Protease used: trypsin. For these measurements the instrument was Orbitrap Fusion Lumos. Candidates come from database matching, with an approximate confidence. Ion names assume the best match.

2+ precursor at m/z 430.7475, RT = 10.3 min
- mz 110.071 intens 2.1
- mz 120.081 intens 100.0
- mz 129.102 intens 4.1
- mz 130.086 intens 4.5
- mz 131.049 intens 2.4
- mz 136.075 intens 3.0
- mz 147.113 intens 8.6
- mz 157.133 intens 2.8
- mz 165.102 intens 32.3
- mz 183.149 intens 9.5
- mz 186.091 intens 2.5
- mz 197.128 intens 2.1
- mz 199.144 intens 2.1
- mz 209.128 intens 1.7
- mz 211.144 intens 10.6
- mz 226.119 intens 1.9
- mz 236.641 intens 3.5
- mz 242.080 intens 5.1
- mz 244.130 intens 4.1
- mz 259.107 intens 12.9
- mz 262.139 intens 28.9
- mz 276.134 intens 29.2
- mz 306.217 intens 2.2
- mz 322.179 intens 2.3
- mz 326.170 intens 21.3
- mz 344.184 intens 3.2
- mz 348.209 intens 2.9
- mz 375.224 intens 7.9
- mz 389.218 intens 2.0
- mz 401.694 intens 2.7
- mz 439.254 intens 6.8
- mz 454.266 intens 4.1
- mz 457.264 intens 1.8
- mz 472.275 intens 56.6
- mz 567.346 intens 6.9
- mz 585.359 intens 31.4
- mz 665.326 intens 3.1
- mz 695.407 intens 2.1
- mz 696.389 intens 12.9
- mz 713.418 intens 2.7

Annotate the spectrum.
120.081 immonium F, 472.275 y4, 585.359 y5, 276.134 b2, 262.139 y2, 326.170 int. PLD, 259.107 b2-NH3, 696.389 y6-NH3, 211.144 int. LP, 183.149 int. LP-CO, 147.113 y1, 375.224 y3, 567.346 y5-H2O, 439.254 int. LPLD, 130.086 y1-NH3, 454.266 y4-H2O, 129.102 y1-H2O, 244.130 y2-H2O, 236.641 y4^2+, 348.209 y6-H2O^2+, 713.418 y6, 695.407 y6-H2O, 389.218 b3

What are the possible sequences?
#1 FQLPLDK [0.99]

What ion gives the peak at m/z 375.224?
Ion y3 is the peak at m/z 375.224: the last 3 residues (LDK), charge 1+.